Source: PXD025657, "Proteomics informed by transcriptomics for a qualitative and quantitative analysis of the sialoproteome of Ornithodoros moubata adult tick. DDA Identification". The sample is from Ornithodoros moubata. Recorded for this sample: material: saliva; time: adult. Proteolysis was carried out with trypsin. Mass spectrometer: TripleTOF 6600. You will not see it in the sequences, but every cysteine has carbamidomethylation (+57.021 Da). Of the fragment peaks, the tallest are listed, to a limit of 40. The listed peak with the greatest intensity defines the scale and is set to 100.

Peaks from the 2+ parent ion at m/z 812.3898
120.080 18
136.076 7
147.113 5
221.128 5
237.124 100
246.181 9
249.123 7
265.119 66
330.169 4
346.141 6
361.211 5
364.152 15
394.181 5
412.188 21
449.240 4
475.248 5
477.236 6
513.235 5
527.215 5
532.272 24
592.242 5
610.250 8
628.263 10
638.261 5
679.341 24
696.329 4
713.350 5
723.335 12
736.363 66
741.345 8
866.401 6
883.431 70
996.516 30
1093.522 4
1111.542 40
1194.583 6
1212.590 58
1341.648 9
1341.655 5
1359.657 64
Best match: TYFTDLFGFGNDVK (very strong)
Modifications: none
Chemical formula: C77H106N16O23
Calculated mass: 1622.7617 Da
Precursor mass error: +2.1 ppm
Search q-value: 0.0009
Taxon: Ornithodoros moubata
Residues whose order the peaks leave open: T1-Y2
Annotation:
immonium F 120.080
immonium Y 136.076
y1 147.113
internal-FT-CO 221.128
a2 237.124
y2 246.181
internal-FT 249.123
b2 265.119
internal-TDL 330.169
internal-FTD-H2O 346.141
y3 361.211
internal-FTD 364.152
b3-H2O 394.181
b3 412.188
y4 475.248
internal-FTDL 477.236
b4 513.235
internal-YFTD 527.215
y5 532.272
b5-H2O 610.250
b5 628.263
y6 679.341
a6 713.350
b6-H2O 723.335
y7 736.363
b6 741.345
y8-NH3 866.401
y8 883.431
y9 996.516
y10 1111.542
y11-H2O 1194.583
y11 1212.590
y12-H2O 1341.648
y12 1359.657